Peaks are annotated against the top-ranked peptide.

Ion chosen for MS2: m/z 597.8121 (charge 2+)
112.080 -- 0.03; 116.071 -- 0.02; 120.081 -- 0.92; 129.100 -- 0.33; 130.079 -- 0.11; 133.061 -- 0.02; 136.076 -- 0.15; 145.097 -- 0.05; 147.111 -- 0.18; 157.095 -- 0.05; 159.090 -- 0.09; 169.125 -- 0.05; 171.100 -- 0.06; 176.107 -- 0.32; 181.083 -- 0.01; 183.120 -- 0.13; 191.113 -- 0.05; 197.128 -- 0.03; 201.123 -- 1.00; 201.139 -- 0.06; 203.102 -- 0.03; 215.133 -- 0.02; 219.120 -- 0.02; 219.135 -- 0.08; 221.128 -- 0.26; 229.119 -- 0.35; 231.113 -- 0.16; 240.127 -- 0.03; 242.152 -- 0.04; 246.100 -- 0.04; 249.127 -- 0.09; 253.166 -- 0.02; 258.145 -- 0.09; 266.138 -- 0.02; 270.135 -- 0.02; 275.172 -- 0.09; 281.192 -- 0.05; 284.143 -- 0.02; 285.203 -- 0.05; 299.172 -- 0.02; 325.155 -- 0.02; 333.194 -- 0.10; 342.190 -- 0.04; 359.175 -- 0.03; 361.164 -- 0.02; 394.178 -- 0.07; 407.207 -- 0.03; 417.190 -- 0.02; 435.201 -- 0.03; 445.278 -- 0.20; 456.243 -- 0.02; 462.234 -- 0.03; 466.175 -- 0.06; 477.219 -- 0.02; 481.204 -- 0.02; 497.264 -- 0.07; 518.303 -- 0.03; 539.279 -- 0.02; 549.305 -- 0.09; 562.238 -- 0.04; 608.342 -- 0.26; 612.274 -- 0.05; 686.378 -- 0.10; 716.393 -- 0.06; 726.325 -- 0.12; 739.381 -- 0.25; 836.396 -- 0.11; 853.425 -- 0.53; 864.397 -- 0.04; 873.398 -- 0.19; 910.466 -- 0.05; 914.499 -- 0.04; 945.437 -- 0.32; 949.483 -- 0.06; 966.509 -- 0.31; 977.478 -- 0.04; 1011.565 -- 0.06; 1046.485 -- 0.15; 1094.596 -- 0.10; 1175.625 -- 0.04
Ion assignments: 136.076 [immonium Y], 147.111 [y1], 201.123 [a2], 229.119 [b2], 258.145 [y2-NH3], 275.172 [y2], 299.172 [int GLQ], 359.175 [int INM], 445.278 [y4], 456.243 [b4], 462.234 [int YGLQ], 466.175 [int NMYG], 608.342 [y5], 739.381 [y6], 836.396 [y7-NH3], 853.425 [y7], 949.483 [y8-NH3], 966.509 [y8]
Candidates, best first:
1. DIINMYGLQK	99%
PTMs: none | Elemental formula: C53H87N13O16S | Bond coverage: 7 of 9 | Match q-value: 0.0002 | Stretches of unproven order: D1-I2, G7-L8

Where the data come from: The protease used was trypsin.